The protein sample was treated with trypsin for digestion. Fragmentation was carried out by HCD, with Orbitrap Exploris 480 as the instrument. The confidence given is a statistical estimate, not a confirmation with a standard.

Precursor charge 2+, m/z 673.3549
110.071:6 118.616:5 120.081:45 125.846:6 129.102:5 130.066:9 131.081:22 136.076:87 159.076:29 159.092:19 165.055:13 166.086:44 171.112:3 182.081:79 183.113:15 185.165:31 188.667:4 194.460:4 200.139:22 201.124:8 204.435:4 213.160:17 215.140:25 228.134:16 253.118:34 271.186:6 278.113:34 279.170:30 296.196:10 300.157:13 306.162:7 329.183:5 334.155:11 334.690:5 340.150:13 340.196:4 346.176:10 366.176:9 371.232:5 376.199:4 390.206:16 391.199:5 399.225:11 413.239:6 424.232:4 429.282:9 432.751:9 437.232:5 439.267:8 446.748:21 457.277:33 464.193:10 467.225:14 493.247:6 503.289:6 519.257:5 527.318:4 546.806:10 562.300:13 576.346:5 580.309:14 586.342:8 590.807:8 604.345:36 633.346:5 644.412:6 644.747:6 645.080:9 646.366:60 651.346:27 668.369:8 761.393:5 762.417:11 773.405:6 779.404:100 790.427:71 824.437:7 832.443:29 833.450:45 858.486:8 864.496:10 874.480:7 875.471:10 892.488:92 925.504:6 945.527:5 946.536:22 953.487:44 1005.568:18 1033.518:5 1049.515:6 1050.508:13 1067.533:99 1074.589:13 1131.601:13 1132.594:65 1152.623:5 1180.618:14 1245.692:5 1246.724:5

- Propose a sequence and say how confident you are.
  KGTAVFWYNLF
Certainty: 99%

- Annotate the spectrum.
    120.081 immonium F
  136.076 immonium Y
  159.092 immonium W
  166.086 y1
  279.170 y2
  329.183 int. GTAV
  340.196 b4-H2O
  391.199 int. YNL
  429.282 a5
  439.267 b5-H2O
  457.277 b5
  464.193 int. WYN
  576.346 a6
  590.807 b10++
  604.345 b6
  773.405 b7-NH3
  790.427 b7
  953.487 b8
  1049.515 b9-H2O
  1050.508 b9-NH3
  1067.533 b9
  1152.623 a10
  1180.618 b10

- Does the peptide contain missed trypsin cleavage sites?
  missed=1; after K1.

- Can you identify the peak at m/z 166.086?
  m/z 166.086 = y1; the last residue (F), charge 1+.

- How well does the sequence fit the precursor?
  The error is +6.4 ppm relative to the theoretical m/z of 673.3506.